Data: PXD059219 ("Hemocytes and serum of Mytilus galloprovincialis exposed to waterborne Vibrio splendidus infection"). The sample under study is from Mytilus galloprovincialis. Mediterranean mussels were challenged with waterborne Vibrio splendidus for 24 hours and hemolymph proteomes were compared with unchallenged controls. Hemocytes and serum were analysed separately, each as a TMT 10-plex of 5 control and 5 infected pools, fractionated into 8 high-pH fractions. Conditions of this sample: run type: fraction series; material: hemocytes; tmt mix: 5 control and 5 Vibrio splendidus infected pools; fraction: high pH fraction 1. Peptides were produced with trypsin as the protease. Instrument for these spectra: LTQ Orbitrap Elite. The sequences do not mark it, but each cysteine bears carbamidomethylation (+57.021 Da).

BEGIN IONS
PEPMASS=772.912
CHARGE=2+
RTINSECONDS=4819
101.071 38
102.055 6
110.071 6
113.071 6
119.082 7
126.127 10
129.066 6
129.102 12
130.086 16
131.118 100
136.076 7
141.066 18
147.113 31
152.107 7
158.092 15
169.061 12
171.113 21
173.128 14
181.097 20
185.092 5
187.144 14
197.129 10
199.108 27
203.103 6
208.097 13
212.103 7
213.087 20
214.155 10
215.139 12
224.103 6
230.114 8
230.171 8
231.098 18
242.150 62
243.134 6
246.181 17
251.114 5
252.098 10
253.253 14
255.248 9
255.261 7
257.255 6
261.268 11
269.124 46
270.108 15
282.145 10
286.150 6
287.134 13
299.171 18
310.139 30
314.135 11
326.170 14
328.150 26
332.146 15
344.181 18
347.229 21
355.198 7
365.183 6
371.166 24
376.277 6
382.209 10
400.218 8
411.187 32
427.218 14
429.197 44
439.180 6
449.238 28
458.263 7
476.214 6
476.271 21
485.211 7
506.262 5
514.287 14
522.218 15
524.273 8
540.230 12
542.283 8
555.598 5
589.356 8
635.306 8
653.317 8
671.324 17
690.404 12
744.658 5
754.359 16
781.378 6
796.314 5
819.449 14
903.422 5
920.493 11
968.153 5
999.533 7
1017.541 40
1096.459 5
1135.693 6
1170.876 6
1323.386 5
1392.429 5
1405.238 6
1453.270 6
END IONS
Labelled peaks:
147.113 y1
246.181 y2
347.229 y3
476.271 y4
589.356 y5
690.404 y6
819.449 y7
920.493 y8
1017.541 y9
242.150 b2
299.171 b3
400.218 b4
129.102 y1-H2O
130.086 y1-NH3
458.263 y4-H2O
999.533 y9-H2O
282.145 b3-NH3
382.209 b4-H2O
214.155 a2
269.124 QGT-H2O internal
287.134 QGT internal
310.139 PTE-H2O internal
314.135 TET-H2O internal
326.170 ETL-H2O internal
328.150 PTE internal
332.146 TET internal
344.181 ETL internal
429.197 PTET internal
542.283 PTETL internal
671.324 PTETLE internal
101.071 immonium Q
102.055 immonium E
Peptide call: LQGTQPTETLETVK (0.99)
Modified residues: none
Formula: C66H113N17O25
Matched intensity: 44%
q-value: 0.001
Taxon: Mytilus galloprovincialis
Measured neutral mass: 1543.809 Da
Residues whose order the peaks leave open: L1-Q2